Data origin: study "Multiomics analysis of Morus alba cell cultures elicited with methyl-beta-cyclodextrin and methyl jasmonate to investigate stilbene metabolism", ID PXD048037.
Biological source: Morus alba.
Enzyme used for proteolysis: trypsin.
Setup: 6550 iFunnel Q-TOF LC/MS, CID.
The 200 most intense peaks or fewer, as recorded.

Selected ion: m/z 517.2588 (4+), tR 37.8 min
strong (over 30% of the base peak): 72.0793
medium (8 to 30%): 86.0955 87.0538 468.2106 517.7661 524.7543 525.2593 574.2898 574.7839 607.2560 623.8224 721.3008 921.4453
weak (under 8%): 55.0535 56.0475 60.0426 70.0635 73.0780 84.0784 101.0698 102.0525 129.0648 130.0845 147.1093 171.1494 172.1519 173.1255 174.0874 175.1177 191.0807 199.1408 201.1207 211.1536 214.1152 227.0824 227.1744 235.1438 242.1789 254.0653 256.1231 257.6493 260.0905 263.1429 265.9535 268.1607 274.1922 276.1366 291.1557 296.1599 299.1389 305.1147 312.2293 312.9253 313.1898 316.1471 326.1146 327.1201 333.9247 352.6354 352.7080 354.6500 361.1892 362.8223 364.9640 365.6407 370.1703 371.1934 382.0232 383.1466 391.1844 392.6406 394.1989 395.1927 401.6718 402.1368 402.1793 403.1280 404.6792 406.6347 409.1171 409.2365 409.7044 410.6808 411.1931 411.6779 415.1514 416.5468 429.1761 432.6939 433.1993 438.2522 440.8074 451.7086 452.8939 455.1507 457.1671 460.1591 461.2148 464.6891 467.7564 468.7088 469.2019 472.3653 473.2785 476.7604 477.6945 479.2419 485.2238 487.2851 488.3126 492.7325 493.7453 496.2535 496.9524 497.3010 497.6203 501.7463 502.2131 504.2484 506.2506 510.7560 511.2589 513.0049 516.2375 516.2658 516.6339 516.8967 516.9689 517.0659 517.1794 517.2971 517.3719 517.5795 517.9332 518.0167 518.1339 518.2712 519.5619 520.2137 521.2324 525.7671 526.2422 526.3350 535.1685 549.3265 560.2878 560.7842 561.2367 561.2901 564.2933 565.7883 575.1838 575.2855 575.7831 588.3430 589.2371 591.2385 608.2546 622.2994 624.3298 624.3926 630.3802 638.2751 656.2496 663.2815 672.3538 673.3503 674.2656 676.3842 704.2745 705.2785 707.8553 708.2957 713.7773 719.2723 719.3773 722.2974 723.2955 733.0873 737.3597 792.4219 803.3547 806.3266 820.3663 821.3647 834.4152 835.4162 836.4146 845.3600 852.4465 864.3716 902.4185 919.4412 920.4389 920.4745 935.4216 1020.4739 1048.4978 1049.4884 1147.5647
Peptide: SMTHHNVGALVVVNSEEDK 99%
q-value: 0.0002
From protein: CBS domain-containing protein CBSX3 (L484_022685, W9R5S5)
Position in protein: 86-104
Order not fixed by the main ion series: S1-N6, V7-G8, S15-E16, E17-K19
Peaks accounted for: immonium V 72.08; immonium L/I 86.10; int. GA-CO 101.07; int. GA 129.06; y1-NH3 130.08; int. LVV 312.23; int. VVN 313.19; y6-NH3^2 352.64; b6^2 354.65; y3 391.18; y7-NH3^2 402.18; y7^2 410.68; b8^2 432.69; b8^2 M+1 433.20; y8-NH3^2 451.71; b9^2 468.21; b9^2 M+1 468.71; y4-H2O 502.21; prec-NH3^4 513.00; b10^2 524.75; b10^2 M+1 525.26; b11^2 574.29; y5-H2O 589.24; y5 607.26; y5 M+1 608.25; b12^2 623.82; b12^2 M+1 624.33; b13^2 673.35; y6-NH3 704.27; y6-NH3 M+1 705.28; b6 708.30; y6 721.30; y6 M+1 722.30; y6 M+2 723.30; y7-NH3 803.35; y7 820.37; y7 M+1 821.36; b8 864.37; y8-NH3 902.42; y8 919.44; y8 M+1 920.44; b9 935.42; b10 1048.50; b11 1147.56
Likely also present: ISDMNSLVR, 2+, precursor 517.77. Ions: y1 175.12; b5 561.24; y5 588.34; y7 834.42; y8 921.45